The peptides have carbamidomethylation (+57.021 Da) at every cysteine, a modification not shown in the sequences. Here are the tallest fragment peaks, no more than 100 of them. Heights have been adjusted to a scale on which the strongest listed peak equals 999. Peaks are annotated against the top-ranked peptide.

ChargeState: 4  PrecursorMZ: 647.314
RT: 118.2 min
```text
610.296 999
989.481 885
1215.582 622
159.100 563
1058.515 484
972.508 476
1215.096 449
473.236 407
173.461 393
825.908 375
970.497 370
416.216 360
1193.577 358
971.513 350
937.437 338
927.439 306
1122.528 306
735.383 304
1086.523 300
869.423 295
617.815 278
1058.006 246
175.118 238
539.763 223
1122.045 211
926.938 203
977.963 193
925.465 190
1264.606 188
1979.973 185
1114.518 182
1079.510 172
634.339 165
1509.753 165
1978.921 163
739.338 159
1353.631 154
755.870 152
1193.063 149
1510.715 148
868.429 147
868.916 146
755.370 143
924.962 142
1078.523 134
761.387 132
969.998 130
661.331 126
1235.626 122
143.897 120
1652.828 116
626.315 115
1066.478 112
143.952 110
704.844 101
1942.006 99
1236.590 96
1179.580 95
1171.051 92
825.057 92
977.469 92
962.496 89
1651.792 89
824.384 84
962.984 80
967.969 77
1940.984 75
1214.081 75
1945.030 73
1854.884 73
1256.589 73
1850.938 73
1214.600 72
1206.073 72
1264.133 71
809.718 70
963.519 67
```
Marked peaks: 175.118 [y1 +R], 626.315 [y5], 159.100 [z1 +R], 416.216 [z3 +AW], 473.236 [z4 +G], 610.296 [z5 +H], 739.338 [z6 +E], 1078.523 [z9 +EPL], 539.763 [z9(2+)], 617.815 [z10(2+) +R], 661.331 [z11(2+) +S], 704.844 [z12(2+) +S], 761.387 [z13(2+) +L], 825.908 [z14(2+) +E], 869.423 [z15(2+) +S], 926.938 [z16(2+) +D], 977.469 [z17(2+) +T], 824.384 [z21(3+)], 634.339 [c5], 735.383 [c6 +T], 937.437 [c8 +DS], 1066.478 [c9 +E], 1179.580 [c10 +L], 1353.631 [c12 +SS], 1509.753 [c13 +R], 755.370 [c13(2+)], 868.429 [c15(2+) +EP], 924.962 [c16(2+) +L], 989.481 [c17(2+) +E], 1058.006 [c18(2+) +H], 1086.523 [c19(2+) +G], 1122.045 [c20(2+) +A], 1215.096 [c21(2+) +W], 1235.626 [z10+1], 755.870 [c13(2+) iso1], 925.465 [c16(2+) iso1], 927.439 [z16(2+) iso1], 977.963 [z17(2+) iso1], 1058.515 [c18(2+) iso1]
Assignment: VFPSWTDSELSSREPLEHGAWR, 0.99
Modified residues: none; Elemental formula: C116H168N32O36; Monoisotopic mass: 2585.2299 Da; Intensity explained: 62%; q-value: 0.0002; Observed mass: 2585.227 Da

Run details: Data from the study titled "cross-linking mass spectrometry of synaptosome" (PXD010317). The sample is from Mus musculus. Experimental condition: run type: fraction series; strain: C57BL/6; material: hippocampus; extract: synaptosome fraction; treatment: DSSO cross-linking; fraction: SCX fraction 19. Proteins were digested with trypsin. The mass spectrometer used was LTQ Orbitrap Elite, with ETD as the fragmentation method.